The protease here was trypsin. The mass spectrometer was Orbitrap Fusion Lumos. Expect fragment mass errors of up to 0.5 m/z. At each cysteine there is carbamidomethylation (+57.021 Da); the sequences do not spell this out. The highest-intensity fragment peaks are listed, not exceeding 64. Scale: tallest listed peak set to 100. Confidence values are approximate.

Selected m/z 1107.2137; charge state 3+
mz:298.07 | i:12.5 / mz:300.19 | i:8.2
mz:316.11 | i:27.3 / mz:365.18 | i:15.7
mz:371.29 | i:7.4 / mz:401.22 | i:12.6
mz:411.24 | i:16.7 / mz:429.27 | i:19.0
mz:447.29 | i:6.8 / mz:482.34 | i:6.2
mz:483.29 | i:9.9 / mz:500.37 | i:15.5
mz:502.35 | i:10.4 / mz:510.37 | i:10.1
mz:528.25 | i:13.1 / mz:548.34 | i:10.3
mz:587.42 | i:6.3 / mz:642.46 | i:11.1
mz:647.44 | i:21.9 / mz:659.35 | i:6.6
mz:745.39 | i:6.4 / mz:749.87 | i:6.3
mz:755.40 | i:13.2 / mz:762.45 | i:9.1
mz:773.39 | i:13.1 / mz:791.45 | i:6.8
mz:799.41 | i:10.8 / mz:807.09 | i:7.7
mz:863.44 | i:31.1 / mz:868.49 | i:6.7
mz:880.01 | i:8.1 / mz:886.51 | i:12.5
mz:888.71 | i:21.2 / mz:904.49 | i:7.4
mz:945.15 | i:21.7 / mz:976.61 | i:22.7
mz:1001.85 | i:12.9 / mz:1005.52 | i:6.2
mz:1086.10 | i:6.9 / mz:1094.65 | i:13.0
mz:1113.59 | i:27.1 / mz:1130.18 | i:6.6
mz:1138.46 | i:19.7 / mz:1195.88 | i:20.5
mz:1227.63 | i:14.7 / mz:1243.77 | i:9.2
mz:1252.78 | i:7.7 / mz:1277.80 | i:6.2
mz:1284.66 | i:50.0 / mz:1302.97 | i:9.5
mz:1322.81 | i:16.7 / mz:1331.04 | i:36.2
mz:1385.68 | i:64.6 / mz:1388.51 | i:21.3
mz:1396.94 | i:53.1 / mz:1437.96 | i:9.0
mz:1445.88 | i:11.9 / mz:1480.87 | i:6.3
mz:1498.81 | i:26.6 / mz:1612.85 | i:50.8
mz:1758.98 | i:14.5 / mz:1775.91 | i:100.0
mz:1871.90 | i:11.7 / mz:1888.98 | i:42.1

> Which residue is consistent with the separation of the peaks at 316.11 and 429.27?
A difference of 113.16 is observed; it matches leucine or isoleucine (L/I), residue mass 113.08.

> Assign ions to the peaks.
447.29 y4 | 548.34 y5 +T | 647.44 y6 +V | 762.45 y7 +D | 863.44 y8 +T | 976.61 y9 +I | 1113.59 y10 +H | 1227.63 y11 +N | 1284.66 y12 +G | 1385.68 y13 +T | 1498.81 y14 +L | 749.87 y14²⁺ | 1612.85 y15 +N | 807.09 y15²⁺ | 1775.91 y16 +Y | 888.71 y16²⁺ | 1888.98 y17 +I | 945.15 y17²⁺ | 1001.85 y18²⁺ +L | 1094.65 y19²⁺ +W | 1138.46 y20²⁺ +S | 1195.88 y21²⁺ +D | 1302.97 y23²⁺ +TI | 1331.04 y24²⁺ +G | 1396.94 y25²⁺ +M | 316.11 b3 +EGE | 429.27 b4 +L | 528.25 b5 +V | 659.35 b6 +M | 745.39 y7-NH3 | 1480.87 y14-H2O | 1871.90 y17-NH3 | 298.07 b3-H2O | 411.24 b4-H2O | 510.37 b5-H2O | 799.41 b8-H2O | 401.22 a4

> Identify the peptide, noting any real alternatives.
1. EGELVMGTIDSWLIYNLTGNHITDVTNASR	0.99

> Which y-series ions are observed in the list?
y4, y5, y6, y7, y8, y9, y10, y11, y12, y13, y14, y15, y16, y17, y18, y19, y20, y21, y23, y24 and y25.

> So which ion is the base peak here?
Assignment for m/z 1775.91: y16, i.e. the last 16 residues (YNLTGNHITDVTNASR), charge 1+.

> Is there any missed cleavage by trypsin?
No missed sites.